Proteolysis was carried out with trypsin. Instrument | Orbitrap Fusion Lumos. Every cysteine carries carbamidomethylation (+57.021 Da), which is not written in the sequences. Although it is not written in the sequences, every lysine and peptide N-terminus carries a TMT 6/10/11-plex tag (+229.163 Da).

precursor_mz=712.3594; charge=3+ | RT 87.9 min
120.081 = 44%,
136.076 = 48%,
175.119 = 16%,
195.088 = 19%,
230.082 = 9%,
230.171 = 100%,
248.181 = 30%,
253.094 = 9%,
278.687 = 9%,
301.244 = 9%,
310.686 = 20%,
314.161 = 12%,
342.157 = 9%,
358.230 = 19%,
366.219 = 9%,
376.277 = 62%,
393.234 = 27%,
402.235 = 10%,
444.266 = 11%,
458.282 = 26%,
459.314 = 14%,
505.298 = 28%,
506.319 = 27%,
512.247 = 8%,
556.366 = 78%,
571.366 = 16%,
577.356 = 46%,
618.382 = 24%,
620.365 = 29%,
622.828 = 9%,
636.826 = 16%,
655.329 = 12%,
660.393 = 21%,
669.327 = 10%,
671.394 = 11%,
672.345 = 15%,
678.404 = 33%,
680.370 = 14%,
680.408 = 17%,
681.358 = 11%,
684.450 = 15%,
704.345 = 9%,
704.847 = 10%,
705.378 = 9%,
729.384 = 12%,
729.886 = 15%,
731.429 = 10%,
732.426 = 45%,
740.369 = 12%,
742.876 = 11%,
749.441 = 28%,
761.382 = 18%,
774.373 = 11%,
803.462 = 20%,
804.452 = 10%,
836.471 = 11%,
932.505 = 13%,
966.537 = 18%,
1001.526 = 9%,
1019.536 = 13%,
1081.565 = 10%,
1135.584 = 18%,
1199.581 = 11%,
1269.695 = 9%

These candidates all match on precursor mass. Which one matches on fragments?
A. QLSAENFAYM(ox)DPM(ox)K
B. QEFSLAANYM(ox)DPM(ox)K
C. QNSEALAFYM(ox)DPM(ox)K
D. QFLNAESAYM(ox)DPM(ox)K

D = QFLNAESAYM(ox)DPM(ox)K. Ion matches (b and y): 5 for A, 4 for B, 4 for C and 10 for D.

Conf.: 0.99
Marked peaks:
120.081	F immonium
136.076	Y immonium
230.171	whole tag
278.687	y3-CH4SO++
310.686	y3++
358.230	b1
376.277	y1
459.314	y2-CH4SO
505.298	b2
556.366	y3-CH4SO
618.382	b3
620.365	y3
671.394	y4-CH4SO
732.426	b4
803.462	b5
932.505	b6
1001.526	b7-H2O
1019.536	b7
Likely co-fragmented peptide: IDIIPNPQER [z=2] - y1 175.119, b2 458.282, b3 571.366, b4 684.450, y6 740.369, y8 966.537, y9 1081.565